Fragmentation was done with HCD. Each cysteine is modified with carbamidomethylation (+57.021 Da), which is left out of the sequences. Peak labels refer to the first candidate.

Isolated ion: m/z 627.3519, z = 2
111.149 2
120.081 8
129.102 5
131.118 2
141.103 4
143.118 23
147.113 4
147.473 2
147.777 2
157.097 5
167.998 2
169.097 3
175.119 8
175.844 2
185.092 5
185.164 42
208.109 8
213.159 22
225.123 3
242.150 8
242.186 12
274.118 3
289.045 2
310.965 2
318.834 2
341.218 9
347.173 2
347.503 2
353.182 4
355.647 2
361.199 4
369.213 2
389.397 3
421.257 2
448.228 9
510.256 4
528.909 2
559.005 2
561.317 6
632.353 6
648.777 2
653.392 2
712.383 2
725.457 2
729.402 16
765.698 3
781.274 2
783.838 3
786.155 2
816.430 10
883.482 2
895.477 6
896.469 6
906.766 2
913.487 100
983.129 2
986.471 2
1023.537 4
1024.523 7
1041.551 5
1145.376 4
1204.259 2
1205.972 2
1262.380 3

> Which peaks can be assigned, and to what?
175.12 is y1 | 361.20 is y2 | 448.23 is y3 | 561.32 is y4 | 632.35 is y5 | 729.40 is y6 | 816.43 is y7 | 913.49 is y8 | 1041.55 is y9 | 213.16 is b2 | 341.22 is b3 | 712.38 is y6-NH3 | 895.48 is y8-H2O | 896.47 is y8-NH3 | 1023.54 is y9-H2O | 1024.52 is y9-NH3 | 185.16 is a2 | 141.10 is internal-PA-CO | 157.10 is internal-PS-CO | 169.10 is internal-PA | 185.09 is internal-PS | 242.15 is internal-LQ | 274.12 is internal-SW | 353.18 is internal-PSPA | 369.21 is internal-SPAL

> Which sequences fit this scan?
VLQPSPALSWR, 0.99

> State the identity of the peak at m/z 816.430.
The m/z 816.430 peak is y7, meaning the last 7 residues (SPALSWR), charge 1+.

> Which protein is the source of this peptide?
Lysosomal alpha-glucosidase (GAA, P10253), residues 321 to 331.